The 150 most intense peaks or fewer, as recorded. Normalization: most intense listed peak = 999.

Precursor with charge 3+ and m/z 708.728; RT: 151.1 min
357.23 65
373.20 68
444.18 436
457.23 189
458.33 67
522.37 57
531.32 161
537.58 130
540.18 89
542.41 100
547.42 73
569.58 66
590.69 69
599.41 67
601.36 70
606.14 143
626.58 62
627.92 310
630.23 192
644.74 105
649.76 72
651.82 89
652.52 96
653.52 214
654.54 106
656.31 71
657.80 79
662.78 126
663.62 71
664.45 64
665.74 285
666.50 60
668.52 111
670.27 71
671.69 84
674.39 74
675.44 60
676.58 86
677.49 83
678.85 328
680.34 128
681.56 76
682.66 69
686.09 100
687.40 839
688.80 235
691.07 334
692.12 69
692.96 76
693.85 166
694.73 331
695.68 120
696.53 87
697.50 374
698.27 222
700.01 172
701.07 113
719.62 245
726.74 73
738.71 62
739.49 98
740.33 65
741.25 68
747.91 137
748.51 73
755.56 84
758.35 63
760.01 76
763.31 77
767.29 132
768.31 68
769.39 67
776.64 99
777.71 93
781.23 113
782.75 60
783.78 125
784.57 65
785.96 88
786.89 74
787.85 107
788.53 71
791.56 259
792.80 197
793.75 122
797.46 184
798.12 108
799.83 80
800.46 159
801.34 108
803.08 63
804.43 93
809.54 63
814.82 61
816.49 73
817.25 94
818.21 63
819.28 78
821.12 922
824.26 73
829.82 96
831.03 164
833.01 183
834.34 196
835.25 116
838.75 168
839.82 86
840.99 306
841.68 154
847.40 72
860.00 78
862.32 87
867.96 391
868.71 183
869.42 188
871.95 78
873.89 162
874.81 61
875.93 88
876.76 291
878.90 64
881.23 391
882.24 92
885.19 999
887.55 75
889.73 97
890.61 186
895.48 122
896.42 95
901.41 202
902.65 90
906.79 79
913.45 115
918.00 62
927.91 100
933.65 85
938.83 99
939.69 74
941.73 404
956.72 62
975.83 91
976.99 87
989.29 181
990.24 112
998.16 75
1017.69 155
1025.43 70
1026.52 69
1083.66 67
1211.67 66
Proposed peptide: [Carbamyl]-ATQITLNNALQLIGVSAPEK, probability 0.80
Observed mass: 2123.162 Da
Fragment matches: 373.20 y3, 444.18 y4, 457.23 b4, 458.33 b4 M+1, 531.32 y5, 542.41 b10^2+, 630.23 y6, 687.40 y7, 719.62 b13^2+, 747.91 b14^2+, 797.46 b15^2+, 800.46 y8, 840.99 b16^2+, 913.45 y9, 1083.66 b10, 1211.67 b11

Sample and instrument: Species of origin: Bacillus subtilis subsp. subtilis str. 168. Recorded for this sample: strain: 168 trp+; material: cells; extract: Lys-C digest; method: LTQ Orbitrap Elite, CID. The experiment used CID for fragmentation. Fragment m/z values are accurate only to about 0.5.